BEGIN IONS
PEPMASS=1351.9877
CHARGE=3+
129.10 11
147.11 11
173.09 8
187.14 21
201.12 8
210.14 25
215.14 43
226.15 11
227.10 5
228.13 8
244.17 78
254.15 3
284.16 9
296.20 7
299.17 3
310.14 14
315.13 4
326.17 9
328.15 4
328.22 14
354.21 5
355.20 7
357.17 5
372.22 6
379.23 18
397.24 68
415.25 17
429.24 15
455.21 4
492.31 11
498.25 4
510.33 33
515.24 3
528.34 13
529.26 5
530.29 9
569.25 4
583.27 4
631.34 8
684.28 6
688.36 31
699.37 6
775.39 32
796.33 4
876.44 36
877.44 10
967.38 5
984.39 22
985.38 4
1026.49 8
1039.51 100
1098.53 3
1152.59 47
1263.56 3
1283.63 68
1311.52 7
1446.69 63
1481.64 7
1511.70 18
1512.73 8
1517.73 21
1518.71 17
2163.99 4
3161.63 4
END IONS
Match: TILSLPLDENDEGNPETAVTAENLAYMIYTSGTTGQPK - 0.99
Chemical formula: C175H277N43O65S; Bond coverage: 18 of 37; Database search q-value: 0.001; Taxon: Bacillus subtilis; Neutral mass: 4052.941 Da; Order taken from the database: T1-I2, P6-L24
Annotation: y1-H2O 129.10, y1 147.11, internal TA 173.09, a2 187.14, internal LS 201.12, b2 215.14, y2-H2O 226.15, internal PE 227.10, internal NL 228.13, y2 244.17, internal NLA 299.17, internal PET-H2O 310.14, internal AEN 315.13, internal PLD 326.17, internal PET 328.15, b3 328.22, y3-H2O 354.21, y3-NH3 355.20, internal ENL 357.17, y3 372.22, b4-H2O 397.24, b4 415.25, y4 429.24, internal PLDE 455.21, internal PETAV 498.25, b5-H2O 510.33, b5 528.34, y5 530.29, internal PLDEN 569.25, y6 631.34, internal PLDEND 684.28, y7 688.36, y8 775.39, y9 876.44, y10 1039.51, y11 1152.59, y12 1283.63, y13 1446.69, y14 1517.73

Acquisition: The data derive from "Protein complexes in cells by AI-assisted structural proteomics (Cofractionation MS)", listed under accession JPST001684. Biological source: Bacillus subtilis subsp. subtilis str. 168. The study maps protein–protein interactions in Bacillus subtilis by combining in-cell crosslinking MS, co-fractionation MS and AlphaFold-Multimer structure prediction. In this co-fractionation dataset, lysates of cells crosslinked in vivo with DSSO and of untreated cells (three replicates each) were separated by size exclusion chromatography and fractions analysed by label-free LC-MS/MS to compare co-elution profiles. Sample conditions: strain: 168. The digestion used trypsin. The data come from Q Exactive.